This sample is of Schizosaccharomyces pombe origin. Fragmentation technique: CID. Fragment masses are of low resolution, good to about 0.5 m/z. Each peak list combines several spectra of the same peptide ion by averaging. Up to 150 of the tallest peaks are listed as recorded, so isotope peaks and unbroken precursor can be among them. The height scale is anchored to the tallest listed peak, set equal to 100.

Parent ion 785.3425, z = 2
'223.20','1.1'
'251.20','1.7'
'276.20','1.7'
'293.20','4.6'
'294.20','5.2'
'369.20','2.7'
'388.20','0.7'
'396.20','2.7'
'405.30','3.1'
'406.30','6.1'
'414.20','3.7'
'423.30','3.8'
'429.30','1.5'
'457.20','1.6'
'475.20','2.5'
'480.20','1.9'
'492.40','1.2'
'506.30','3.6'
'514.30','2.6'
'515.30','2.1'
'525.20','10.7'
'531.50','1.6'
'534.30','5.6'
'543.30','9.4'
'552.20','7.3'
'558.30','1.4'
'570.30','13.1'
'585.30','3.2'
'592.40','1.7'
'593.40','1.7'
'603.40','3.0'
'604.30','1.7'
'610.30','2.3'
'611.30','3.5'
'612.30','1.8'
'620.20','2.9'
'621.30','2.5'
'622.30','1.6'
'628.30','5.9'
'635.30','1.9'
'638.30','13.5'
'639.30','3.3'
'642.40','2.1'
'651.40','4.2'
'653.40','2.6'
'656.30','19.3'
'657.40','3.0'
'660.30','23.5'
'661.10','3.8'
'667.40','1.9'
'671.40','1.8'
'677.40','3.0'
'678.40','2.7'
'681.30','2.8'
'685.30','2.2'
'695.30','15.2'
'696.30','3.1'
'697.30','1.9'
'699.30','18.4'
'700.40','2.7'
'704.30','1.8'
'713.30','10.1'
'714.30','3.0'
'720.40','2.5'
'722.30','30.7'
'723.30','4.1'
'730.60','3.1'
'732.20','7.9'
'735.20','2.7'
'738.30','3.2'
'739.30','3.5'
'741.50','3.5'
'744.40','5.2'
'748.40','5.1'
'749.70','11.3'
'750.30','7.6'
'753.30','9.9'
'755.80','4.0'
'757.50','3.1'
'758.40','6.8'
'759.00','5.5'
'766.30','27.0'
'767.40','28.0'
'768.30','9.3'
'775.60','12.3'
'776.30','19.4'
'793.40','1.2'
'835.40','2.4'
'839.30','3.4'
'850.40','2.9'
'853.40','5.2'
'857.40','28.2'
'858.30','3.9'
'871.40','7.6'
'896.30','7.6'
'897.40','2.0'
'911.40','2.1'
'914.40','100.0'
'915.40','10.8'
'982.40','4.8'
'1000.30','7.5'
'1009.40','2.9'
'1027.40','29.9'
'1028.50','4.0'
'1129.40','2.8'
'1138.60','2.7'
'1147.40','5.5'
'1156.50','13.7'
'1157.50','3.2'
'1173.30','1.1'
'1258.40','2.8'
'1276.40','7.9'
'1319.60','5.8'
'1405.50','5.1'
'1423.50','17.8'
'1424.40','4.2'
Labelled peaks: 294.20 y(2) +FK | 423.30 y(3) +E | 570.30 y(4) +M[Oxidation] | 699.30 y(5) +E | 857.40 y(7) +AS | 914.40 y(8) +G | 1027.40 y(9) +L | 1156.50 y(10) +E | 1319.60 y(11) +Y | 660.30 y(11)^2+ | 414.20 b(3) +SYY | 543.30 b(4) +E | 656.30 b(5) +L | 713.30 b(6) +G | 871.40 b(8) +AS | 1147.40 b(10) +EM[Oxidation] | 1423.50 b(12) +EF | 276.20 y(2)-18 | 405.30 y(3)-18 | 552.20 y(4)-18 | 681.30 y(5)-18 | 839.30 y(7)-18 | 896.30 y(8)-18 | 1009.40 y(9)-18 | 1138.60 y(10)-18 | 396.20 b(3)-18 | 525.20 b(4)-18 | 638.30 b(5)-18 | 695.30 b(6)-18 | 766.30 b(7)-18 | 853.40 b(8)-18 | 982.40 b(9)-18 | 1129.40 b(10)-18 | 1258.40 b(11)-18 | 1405.50 b(12)-18 | 628.30 a(5) | 685.30 a(6) | 776.30 precursor-18^2+ | 657.40 b(5) isotope | 696.30 b(6)-18 isotope | 700.40 y(5) isotope | 714.30 b(6) isotope | 858.30 y(7) isotope | 915.40 y(8) isotope | 1028.50 y(9) isotope | 1157.50 y(10) isotope | 1424.40 b(12) isotope
Assignment: SYYELGASEM[Oxidation]EFK (confidence 99%)
PTMs: oxidation on M10
Formula: C70H100N14O25S
Matched intensity: 63%
From protein: Elongation factor 3 (tef3, O94489)
Location: 643-655
Species: Schizosaccharomyces pombe